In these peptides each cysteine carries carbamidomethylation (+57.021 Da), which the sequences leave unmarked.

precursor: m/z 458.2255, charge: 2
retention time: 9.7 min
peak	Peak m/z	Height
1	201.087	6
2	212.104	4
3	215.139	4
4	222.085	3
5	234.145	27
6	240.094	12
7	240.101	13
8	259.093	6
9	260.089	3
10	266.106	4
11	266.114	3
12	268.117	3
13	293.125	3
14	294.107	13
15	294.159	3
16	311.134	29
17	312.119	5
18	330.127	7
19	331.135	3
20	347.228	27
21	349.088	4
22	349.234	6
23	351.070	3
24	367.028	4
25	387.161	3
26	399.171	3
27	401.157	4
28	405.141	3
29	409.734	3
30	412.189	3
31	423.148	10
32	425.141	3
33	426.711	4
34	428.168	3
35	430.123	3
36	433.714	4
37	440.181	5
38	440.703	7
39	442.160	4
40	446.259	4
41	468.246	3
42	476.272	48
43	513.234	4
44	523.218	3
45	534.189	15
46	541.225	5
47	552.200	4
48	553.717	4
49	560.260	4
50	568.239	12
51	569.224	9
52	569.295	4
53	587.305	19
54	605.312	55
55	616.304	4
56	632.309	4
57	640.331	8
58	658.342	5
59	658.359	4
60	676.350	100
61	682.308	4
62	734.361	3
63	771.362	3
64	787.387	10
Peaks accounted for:
y2: 234.145
y3: 347.228
y4: 476.272
y5: 605.312
y6: 676.350
b2: 240.101
b3: 311.134
b4: 440.181
b5: 569.224
b6: 682.308
y5-H2O: 587.305
y5-H2O++: 294.159
y6-H2O: 658.342
y7-NH3: 787.387
b2-H2O: 222.085
b3-H2O: 293.125
b3-NH3: 294.107
b4-NH3: 423.148
b5-NH3: 552.200
a2: 212.104
a5: 541.225
int. AE: 201.087
int. EE: 259.093
int. AEE-H2O: 312.119
int. AEE: 330.127
ID: (pyro)-QQAEEISK (99%)
Elemental formula: C38H62N10O16
Precursor mass error: +2.1 ppm
Matched intensity: 71%
Bond coverage: 5 of 7
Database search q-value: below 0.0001
Protein: Large ribosomal subunit protein bL12 (rplL, B8GZW2)

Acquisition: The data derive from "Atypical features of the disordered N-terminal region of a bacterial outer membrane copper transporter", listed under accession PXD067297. Origin (species): Caulobacter vibrioides NA1000. Recorded for this sample: strain: NA1000; medium: PYE. enzyme=trypsin. Acquired on timsTOF Pro.